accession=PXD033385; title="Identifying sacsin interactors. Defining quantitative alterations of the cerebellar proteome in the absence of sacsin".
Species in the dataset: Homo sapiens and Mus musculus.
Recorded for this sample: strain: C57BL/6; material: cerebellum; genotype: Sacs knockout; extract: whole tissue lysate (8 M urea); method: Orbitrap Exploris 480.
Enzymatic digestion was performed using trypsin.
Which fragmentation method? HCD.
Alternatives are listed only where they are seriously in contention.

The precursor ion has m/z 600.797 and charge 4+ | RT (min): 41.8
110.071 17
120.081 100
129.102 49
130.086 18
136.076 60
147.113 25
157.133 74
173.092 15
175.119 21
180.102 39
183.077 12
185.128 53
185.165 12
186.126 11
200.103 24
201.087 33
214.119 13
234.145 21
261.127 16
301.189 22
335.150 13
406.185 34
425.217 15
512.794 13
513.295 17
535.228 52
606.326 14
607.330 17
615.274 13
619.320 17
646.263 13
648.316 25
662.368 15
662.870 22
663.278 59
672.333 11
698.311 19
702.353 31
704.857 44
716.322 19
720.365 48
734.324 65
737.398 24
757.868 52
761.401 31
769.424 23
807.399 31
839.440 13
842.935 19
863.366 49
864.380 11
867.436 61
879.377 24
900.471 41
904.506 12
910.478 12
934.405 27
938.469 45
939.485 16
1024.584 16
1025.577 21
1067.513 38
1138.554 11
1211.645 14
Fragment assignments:
* 147.113 = y1
* 234.145 = y2
* 910.478 = y7
* 648.316 = y10++
* 704.857 = y11++
* 761.401 = y12++
* 842.935 = y13++
* 615.274 = b5
* 716.322 = b6
* 879.377 = b7
* 129.102 = y1-H2O
* 130.086 = y1-NH3
* 173.092 = y3-H2O++
* 698.311 = b6-H2O
* 136.076 = immonium Y
Top candidate: EREEATYLLEQQRLDYESK (good, 90%)
Calculated mass: 2399.1605 Da
Explained intensity: 22%
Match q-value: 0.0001
Neutral mass: 2399.159 Da
Another precursor seems to contribute: DRYALTFAEAQEAC[Carbamidomethyl]R/3 at m/z 600.95, with y1 175.119, y2 335.150, y3 406.185, y4 535.228, b5 619.320, b6 720.365, y6 734.324, y7 863.366, b7 867.436, y8 934.405, b8 938.469, b9 1067.513, b10 1138.554